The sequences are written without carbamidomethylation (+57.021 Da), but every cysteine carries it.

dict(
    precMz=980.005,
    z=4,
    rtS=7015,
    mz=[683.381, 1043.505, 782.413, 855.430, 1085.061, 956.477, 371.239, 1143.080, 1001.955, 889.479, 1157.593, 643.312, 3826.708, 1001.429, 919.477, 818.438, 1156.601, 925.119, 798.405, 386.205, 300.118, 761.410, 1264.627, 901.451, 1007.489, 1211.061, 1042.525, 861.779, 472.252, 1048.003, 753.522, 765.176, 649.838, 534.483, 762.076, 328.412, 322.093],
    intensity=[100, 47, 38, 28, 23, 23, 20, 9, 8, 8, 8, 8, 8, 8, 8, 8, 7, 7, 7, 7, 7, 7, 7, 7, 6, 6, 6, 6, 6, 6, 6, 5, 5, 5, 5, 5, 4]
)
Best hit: LKPEGLHQLLAGFEDKSAYALCTFALSTGDPSQPVR
Conf.: fairly confident
Chemical formula: C175H274N46O54S; Calculated monoisotopic mass: 3915.9829 Da; Bond coverage: 9 of 35; Measured neutral mass: 3915.991 Da; Residues whose order the peaks leave open: L1-A20, C22-A25, P31-Q33, P34-R36
Peaks accounted for:
m/z 683.38: y6
m/z 1043.51: y10
m/z 855.43: y8
m/z 1085.06: b20^2
m/z 956.48: y9
m/z 371.24: y3
m/z 1156.60: y11
m/z 798.41: y7
m/z 300.12: int(DPS)
m/z 761.41: b21^3
m/z 901.45: y17-H2O^2

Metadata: Organism(s): Homo sapiens. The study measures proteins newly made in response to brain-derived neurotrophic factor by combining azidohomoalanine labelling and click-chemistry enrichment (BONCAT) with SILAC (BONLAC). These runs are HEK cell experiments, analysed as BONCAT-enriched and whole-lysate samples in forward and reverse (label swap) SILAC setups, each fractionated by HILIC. The digest was prepared with trypsin. Fragmentation type: HCD.